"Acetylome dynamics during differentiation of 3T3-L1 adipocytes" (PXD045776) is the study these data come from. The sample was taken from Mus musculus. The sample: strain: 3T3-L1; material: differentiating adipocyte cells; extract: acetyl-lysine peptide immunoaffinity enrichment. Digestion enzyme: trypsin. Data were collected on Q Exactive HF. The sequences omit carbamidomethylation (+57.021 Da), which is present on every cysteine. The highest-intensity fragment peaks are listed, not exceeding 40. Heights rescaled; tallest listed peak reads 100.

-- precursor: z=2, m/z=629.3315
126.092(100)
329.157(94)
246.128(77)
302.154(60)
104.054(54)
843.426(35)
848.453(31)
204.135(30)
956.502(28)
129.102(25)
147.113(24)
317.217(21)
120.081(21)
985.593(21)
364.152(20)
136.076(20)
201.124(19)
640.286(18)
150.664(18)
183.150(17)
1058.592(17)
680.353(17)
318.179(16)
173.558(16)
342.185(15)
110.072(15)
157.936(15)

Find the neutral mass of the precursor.
1256.648 Da; that is (m/z − 1.00728) times 2.

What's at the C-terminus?
Lysine (K).

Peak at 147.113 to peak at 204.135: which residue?
The spacing comes out at 57.022. That corresponds to glycine (G), residue mass 57.021.

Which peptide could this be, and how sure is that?
  MK[Acetyl]LYSEFLGK (confidence 98%)

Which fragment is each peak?
126.092 imm(K(ac)-NH3)
302.154 b2
104.054 imm(M)
843.426 y7
204.135 y2
956.502 y8
129.102 y1-H2O
147.113 y1
317.217 y3
120.081 imm(F)
364.152 internal SEF
136.076 imm(Y)
680.353 y6
318.179 internal FLG

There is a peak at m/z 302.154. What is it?
The peak at m/z 302.154 comes from b2, that is, the first 2 residues (MK), charge 1+.